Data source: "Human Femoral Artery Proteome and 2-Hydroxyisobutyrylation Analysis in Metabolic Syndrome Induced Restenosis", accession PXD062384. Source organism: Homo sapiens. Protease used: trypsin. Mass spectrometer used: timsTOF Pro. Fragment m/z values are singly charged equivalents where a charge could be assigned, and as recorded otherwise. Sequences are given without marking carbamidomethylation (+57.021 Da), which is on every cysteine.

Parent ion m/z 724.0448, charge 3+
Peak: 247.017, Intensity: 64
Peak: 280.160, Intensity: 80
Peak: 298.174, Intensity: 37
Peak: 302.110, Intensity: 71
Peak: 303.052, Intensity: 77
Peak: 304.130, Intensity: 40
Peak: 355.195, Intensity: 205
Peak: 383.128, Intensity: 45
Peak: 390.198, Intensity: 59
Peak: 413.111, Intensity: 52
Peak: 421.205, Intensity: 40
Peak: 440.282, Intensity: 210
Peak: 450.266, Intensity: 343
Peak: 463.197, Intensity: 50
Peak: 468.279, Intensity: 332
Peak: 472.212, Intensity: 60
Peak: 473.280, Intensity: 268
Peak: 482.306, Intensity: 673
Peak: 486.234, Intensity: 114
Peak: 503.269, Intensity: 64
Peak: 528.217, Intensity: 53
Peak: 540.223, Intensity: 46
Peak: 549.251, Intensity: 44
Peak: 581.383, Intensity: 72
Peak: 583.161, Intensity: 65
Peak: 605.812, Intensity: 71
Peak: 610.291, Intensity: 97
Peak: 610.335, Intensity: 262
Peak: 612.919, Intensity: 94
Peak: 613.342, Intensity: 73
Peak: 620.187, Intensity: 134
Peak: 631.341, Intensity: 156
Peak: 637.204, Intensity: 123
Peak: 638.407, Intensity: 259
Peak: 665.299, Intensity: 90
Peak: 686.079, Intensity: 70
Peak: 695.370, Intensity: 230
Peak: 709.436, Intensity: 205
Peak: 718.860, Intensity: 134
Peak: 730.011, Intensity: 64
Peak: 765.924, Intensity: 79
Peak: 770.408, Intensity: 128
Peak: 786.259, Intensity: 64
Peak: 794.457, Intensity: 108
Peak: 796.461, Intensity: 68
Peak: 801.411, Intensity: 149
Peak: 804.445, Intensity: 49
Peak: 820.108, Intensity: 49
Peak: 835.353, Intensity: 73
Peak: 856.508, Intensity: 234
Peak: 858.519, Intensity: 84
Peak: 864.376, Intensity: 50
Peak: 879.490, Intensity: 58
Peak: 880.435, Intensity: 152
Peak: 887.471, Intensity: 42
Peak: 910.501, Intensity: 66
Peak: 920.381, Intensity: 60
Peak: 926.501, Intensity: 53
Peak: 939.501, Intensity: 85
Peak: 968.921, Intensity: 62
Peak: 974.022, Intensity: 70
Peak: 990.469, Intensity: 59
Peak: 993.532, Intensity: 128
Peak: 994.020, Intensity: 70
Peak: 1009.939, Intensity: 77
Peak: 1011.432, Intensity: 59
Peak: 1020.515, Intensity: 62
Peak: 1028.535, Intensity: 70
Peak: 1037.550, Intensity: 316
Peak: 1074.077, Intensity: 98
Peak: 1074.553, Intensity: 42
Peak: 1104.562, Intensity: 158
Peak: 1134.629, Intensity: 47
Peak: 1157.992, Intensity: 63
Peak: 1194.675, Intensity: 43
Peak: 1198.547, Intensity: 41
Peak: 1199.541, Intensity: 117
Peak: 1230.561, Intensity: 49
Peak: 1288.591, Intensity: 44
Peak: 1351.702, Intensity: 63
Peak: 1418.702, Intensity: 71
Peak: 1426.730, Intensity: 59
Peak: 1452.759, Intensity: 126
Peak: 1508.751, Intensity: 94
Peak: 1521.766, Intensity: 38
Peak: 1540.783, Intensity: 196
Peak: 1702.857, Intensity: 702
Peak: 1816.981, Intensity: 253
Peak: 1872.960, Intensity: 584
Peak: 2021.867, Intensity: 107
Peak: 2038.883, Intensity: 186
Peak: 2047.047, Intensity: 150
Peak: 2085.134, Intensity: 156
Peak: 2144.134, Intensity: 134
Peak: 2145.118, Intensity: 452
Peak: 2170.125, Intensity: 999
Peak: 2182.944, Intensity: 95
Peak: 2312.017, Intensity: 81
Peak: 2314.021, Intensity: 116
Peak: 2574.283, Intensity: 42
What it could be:
#1 SPIGLYSTSNIQDALHGQLR	almost certain, 99%
Modified residues: none | Elemental formula: C94H152N28O31 | Error: -2.4 ppm | Neutral mass: 2169.113 Da | Cleavage: one end was not made by the enzyme | Order not fixed by the main ion series: S1-P2, S9-N10, Q12-D13, A14-L15, G17-R20
Peaks accounted for: {"y_4": 473.280, "y_5": 610.335, "y_7": 794.457, "y_9": 1037.550, "y_12": 1351.702, "y_13": 1452.759, "y_14++": 770.408, "y_15": 1702.857, "y_17": 1872.960, "y_18++": 993.532, "b_3": 298.174, "b_4": 355.195, "b_5": 468.279, "b_6": 631.341, "b_10": 1020.515, "y_14-H2O": 1521.766, "b_5-H2O": 450.266, "b_6-H2O": 613.342, "b_8-H2O": 801.411, "a_5": 440.282, "precursor": 2170.125, "int(GLYS)": 421.205}